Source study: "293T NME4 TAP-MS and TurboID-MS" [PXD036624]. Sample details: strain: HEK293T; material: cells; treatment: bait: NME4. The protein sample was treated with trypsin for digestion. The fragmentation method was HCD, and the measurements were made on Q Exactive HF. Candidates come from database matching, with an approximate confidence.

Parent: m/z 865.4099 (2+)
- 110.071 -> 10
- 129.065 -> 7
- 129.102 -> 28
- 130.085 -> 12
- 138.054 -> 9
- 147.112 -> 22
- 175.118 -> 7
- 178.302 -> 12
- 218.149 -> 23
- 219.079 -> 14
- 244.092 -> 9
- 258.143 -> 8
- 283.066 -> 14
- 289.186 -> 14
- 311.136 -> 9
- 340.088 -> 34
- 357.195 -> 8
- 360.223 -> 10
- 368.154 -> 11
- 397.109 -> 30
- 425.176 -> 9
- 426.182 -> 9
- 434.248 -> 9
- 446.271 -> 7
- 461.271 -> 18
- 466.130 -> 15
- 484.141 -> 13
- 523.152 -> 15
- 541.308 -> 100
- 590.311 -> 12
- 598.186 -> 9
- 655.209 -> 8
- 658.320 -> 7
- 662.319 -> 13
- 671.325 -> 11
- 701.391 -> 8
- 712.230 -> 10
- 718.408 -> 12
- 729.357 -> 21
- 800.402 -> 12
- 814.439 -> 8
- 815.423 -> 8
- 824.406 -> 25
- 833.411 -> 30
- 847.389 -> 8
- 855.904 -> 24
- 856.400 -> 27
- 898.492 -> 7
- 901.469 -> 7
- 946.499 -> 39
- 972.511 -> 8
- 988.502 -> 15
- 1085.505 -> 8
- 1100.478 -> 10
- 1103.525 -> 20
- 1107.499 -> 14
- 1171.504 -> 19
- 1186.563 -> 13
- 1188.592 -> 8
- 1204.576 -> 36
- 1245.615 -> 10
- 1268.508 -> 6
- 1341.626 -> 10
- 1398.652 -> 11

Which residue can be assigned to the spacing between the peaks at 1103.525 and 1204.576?
The two peaks differ by 101.051; this matches threonine (T), residue mass 101.048.

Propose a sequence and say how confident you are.
  AM(+15.99)IGHTDSAEAAP(+15.99)GTIR (90%)

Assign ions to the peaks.
110.071: immonium H
175.118: y1
219.079: b2
446.271: y4
541.308: y5-H2O
662.319: y13-H2O 2+
671.325: y13 2+
701.391: y7
833.411: p-CH4SO 2+
856.400: p-H2O 2+
901.469: y9
988.502: y10
1103.525: y11
1107.499: b12-CH4SO
1171.504: b12
1186.563: y12-H2O
1204.576: y12
1341.626: y13
1398.652: y14

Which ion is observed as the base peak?
m/z 541.308 is labelled y5-H2O, which refers to the last 5 residues (PGTIR), charge 1+ after loss of water.

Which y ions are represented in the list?
y1, y4, y7, y9, y10, y11, y12, y13 and y14.

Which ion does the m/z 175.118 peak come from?
Identity of m/z 175.118: y1 - the last residue (R), charge 1+.